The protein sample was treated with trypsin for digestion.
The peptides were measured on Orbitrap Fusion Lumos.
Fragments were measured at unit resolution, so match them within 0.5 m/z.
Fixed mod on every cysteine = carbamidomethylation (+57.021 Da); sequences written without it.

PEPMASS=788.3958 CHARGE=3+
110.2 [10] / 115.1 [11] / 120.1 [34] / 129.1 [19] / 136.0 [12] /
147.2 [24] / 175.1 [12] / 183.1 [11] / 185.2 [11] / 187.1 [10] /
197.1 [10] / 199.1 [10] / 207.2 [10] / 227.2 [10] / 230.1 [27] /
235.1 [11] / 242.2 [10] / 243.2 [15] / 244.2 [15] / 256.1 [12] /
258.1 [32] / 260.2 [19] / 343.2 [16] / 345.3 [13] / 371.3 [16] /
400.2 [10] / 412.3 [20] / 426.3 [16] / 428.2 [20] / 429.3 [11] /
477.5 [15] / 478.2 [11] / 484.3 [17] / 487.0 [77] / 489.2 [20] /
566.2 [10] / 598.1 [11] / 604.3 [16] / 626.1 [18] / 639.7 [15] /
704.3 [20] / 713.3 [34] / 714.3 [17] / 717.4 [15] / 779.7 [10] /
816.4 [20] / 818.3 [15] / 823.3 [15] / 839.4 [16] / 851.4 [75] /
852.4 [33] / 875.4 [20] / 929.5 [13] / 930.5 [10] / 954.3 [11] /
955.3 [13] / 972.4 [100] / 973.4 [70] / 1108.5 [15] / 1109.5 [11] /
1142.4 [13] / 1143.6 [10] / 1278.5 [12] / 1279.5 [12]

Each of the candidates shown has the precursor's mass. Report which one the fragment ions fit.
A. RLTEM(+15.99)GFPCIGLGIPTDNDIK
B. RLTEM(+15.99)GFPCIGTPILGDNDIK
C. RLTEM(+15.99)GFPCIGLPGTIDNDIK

Result: C, RLTEM(+15.99)GFPCIGLPGTIDNDIK. Matching b and y ions: 16 for A, 15 for B and 18 for C.

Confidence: very strong
Peaks accounted for:
imm(F) 120.1
a1 or y1-H2O 129.1
y1 147.2
a2 or y2-H2O 242.2
y2-NH3 243.2
y2 260.2
a3 343.2
b3 371.3
b7(2+) 426.3
y9(2+) 487.0
y4 489.2
y5 604.3
b11(2+) 639.7
b6 704.3
y6 717.4
y7 818.3
a7 823.3
b7 851.4
b7 iso1 852.4
y8 875.4
y9 972.4
y9 iso1 973.4
b9 1108.5
b9 iso1 1109.5
b11 1278.5